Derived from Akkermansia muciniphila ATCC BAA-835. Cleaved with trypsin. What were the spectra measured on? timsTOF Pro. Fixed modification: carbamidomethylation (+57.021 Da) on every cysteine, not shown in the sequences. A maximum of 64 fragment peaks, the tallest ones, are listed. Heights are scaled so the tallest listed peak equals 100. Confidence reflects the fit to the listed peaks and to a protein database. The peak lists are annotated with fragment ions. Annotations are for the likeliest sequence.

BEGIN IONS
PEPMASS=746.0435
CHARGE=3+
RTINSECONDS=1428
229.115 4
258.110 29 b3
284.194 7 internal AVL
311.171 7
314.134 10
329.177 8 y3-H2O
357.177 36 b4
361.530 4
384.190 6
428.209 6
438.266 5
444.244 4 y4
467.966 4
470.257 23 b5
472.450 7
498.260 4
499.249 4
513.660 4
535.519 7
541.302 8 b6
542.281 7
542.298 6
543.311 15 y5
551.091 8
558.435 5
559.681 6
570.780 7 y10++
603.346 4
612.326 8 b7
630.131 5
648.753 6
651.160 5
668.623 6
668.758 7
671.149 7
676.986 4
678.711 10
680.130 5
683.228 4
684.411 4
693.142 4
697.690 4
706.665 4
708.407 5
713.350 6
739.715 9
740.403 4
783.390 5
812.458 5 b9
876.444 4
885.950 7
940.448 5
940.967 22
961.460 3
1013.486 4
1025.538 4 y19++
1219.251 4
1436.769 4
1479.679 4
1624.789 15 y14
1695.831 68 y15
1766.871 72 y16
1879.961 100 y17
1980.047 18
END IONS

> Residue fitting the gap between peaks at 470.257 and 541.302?
They sit 71.045 apart, and that matches alanine (A) (residue mass 71.037).

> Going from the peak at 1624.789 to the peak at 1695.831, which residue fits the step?
Measured gap 71.042 versus residue mass 71.037: a match to alanine (A).

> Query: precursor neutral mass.
From (m/z − 1.00728) × 3 we get 2235.109 Da.

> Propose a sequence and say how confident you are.
ADAVLAASIFHFGEYTVPEAK
How sure: 99%
Alternative assignments: none

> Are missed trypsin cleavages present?
Zero missed sites.

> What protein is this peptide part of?
Imidazole glycerol phosphate synthase subunit HisF (hisF, B2UQA2), residues 220 to 240.

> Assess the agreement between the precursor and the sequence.
Calculated m/z 746.0477 implies an error of -5.6 ppm.